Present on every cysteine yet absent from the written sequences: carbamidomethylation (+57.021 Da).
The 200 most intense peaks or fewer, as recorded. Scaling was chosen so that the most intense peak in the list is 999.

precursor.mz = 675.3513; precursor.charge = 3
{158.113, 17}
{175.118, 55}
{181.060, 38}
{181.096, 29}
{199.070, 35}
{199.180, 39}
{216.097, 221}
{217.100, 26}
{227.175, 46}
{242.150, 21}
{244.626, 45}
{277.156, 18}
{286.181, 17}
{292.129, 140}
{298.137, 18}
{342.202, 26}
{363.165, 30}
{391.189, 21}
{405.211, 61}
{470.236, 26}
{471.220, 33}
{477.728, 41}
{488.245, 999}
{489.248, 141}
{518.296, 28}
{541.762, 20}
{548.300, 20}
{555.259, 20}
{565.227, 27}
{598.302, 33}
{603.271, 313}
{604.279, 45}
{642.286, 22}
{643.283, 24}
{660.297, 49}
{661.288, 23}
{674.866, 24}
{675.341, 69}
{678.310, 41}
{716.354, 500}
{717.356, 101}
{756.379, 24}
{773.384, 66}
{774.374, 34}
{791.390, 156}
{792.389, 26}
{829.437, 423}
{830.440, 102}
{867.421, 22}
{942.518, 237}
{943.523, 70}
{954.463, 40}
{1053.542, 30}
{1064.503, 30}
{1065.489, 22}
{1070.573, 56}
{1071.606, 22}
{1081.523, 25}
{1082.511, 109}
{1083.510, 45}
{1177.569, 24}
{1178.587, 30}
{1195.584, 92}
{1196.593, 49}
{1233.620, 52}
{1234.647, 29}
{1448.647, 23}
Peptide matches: {"SQFN[Deamidated]SILYQLLLDPSER": 0.98}
Molecular formula: C91H142N22O30; Precursor error: +2.9 ppm; Intensity explained: 88%; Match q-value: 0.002; Neutral mass: 2023.032 Da
Fragment annotation: 175.118 [y1] | 199.070 [b2-NH3] | 199.180 [internal IL-CO] | 216.097 [b2] | 217.100 [b2 M+1] | 227.175 [internal IL] | 242.150 [internal QL] | 244.626 [y4²⁺] | 277.156 [internal LY] | 292.129 [internal YQ] | 342.202 [internal LLD] | 363.165 [b3] | 391.189 [y3] | 405.211 [internal LYQ] | 470.236 [y4-H2O] | 471.220 [y4-NH3] | 488.245 [y4] | 489.248 [y4 M+1] | 518.296 [internal ILYQ] | 565.227 [b5] | 603.271 [y5] | 604.279 [y5 M+1] | 660.297 [b6-H2O] | 661.288 [b6-NH3] | 678.310 [b6] | 716.354 [y6] | 717.356 [y6 M+1] | 773.384 [b7-H2O] | 774.374 [b7-NH3] | 791.390 [b7] | 792.389 [b7 M+1] | 829.437 [y7] | 830.440 [y7 M+1] | 942.518 [y8] | 943.523 [y8 M+1] | 954.463 [b8] | 1053.542 [y9-NH3] | 1064.503 [b9-H2O] | 1065.489 [b9-NH3] | 1070.573 [y9] | 1082.511 [b9] | 1083.510 [b9 M+1] | 1177.569 [b10-H2O] | 1195.584 [b10] | 1196.593 [b10 M+1]

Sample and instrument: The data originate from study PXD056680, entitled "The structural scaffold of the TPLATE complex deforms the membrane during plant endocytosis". The analysed material came from Arabidopsis thaliana. The study determines the structure and flexibility of the plant TPLATE endocytic complex by integrative structural approaches including crosslinking mass spectrometry. Cleaved with trypsin.